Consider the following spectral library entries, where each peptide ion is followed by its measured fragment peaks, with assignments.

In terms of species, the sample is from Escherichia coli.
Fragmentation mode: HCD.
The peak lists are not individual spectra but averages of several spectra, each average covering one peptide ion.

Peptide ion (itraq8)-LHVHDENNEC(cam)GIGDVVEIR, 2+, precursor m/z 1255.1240
* 110.072[411] "H immonium"
* 139.088[90]
* 139.517[53]
* 141.094[46]
* 141.104[50]
* 143.102[113]
* 145.101[150]
* 145.111[59]
* 147.110[120]
* 149.118[71]
* 158.094[63] "y1-NH3"
* 163.112[40]
* 175.120[507] "y1"
* 201.185[122]
* 209.141[113] "internal HV-CO"
* 219.195[94]
* 237.137[122] "internal HV"
* 253.096[52] "internal HD"
* 271.179[62] "y2-NH3"
* 288.205[612] "y2"
* 304.228[83]
* 305.212[223] "whole tag"
* 355.183[56]
* 356.187[79]
* 390.302[156] "a1"
* 417.250[93] "y3"
* 417.298[48]
* 418.297[999] "b1"
* 489.225[47] "internal HVHD"
* 516.319[86] "y4"
* 527.363[364] "a2"
* 554.358[51]
* 555.357[934] "b2"
* 615.388[702] "y5"
* 626.434[158] "a3"
* 654.427[402] "b3"
* 763.494[54] "a4"
* 787.439[138] "y7"
* 791.489[135] "b4"
* 805.375[44] "b11^2+"
* 906.515[256] "b5"
* 928.419[69] "y16^2+"
* 947.942[63] "b14^2+"
* 957.545[95] "y9"
* 1035.554[54] "b6"
* 1046.489[95] "y18^2+"
* 1117.576[122] "y10"
* 1246.152[61]
* 1246.626[238] "y11"
* 1360.658[47] "y12"
* 1392.687[52] "b9"
* 1474.703[111] "y13"
* 1585.736[41] "y14-H2O"
* 1586.724[63] "y14-NH3"
* 1603.758[231] "y14"
* 1718.773[168] "y15"
* 1838.813[48] "y16-NH3"
* 1855.836[306] "y16"
* 1894.873[55] "b14"
* 1954.929[142] "y17"
* 1955.906[144] "y17 iso1"
* 2091.962[121] "y18"
* 2205.056[114] "b17-NH3"
* 2206.031[136] "b17-NH3 iso1"
Match confidence: firm

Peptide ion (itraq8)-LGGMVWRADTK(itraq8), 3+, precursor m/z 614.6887
* 101.072[109]
* 102.056[165]
* 104.054[282] "M immonium"
* 110.073[323]
* 133.033[84]
* 139.088[190]
* 141.094[204]
* 141.104[119]
* 143.101[274]
* 143.111[88]
* 145.102[303]
* 145.111[187]
* 147.110[300]
* 149.118[209]
* 150.060[279]
* 153.110[78]
* 157.099[129]
* 158.094[83]
* 159.093[270] "W immonium"
* 159.106[153]
* 161.112[217]
* 163.100[109]
* 163.113[253]
* 165.119[120]
* 166.103[224]
* 175.121[101]
* 186.089[135]
* 201.185[999]
* 203.186[461]
* 205.192[412]
* 219.195[660]
* 221.097[112]
* 221.196[251]
* 223.203[231]
* 259.095[180]
* 304.231[84]
* 305.211[324] "whole tag"
* 323.223[183]
* 418.297[471] "b1"
* 425.804[100]
* 440.283[135]
* 451.319[407] "y1"
* 532.341[135] "b3"
* 548.375[155]
* 552.369[167] "y2"
* 582.859[83]
* 583.359[538]
* 645.853[144] "b9^2+"
* 648.879[268]
* 663.382[154] "b4"
* 684.397[386]
* 712.890[181] "y10^2+"
* 719.918[227]
* 762.457[126] "b5"
* 769.434[509]
* 780.391[90]
* 812.447[134]
* 848.479[93]
* 850.487[111]
* 851.469[114]
* 992.512[109]
* 1233.657[153]
* 1319.685[81]
* 1537.854[83]
Match confidence: firm